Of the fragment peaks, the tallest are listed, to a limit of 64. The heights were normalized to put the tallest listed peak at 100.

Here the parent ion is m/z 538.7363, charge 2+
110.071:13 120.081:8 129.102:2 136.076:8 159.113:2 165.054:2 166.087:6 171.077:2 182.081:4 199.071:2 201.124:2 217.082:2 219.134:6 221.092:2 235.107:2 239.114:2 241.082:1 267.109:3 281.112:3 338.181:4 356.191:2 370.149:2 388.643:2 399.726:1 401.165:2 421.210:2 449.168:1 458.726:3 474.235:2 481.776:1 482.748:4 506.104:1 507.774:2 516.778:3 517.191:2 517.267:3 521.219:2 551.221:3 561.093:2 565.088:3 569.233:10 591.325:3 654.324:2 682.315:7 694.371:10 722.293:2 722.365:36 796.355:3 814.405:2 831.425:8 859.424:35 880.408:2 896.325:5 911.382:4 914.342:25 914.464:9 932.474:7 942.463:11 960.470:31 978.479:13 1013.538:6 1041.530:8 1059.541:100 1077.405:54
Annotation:
* 110.07 = immonium H
* 120.08 = immonium F
* 166.09 = y1
* 239.11 = a2
* 267.11 = b2
* 281.11 = y2
* 551.22 = b5-H2O
* 569.23 = b5
* 654.32 = a6
* 682.32 = b6
* 796.36 = b7
* 911.38 = b8
Top hit: HETSNINDF 90%
Chemical formula: C45H65N13O18 | Theoretical neutral mass: 1075.4571 Da | Precursor error: +0.9 ppm | Explained intensity: 13% | Cleavages seen: 5 of 8 | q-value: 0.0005 | Species: Homo sapiens | Measured neutral mass: 1075.458 Da | Stretches of unproven order: H1-E2, T3-N5

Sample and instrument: Derived from Homo sapiens. Recorded for this sample: material: primary tumor tissue (colon); clinical group: colorectal signet ring cell carcinoma; extract: HLA class I peptides (W6/32 immunoprecipitation). Prep note: protease digestion skipped. Spectrometer: Orbitrap Ascend.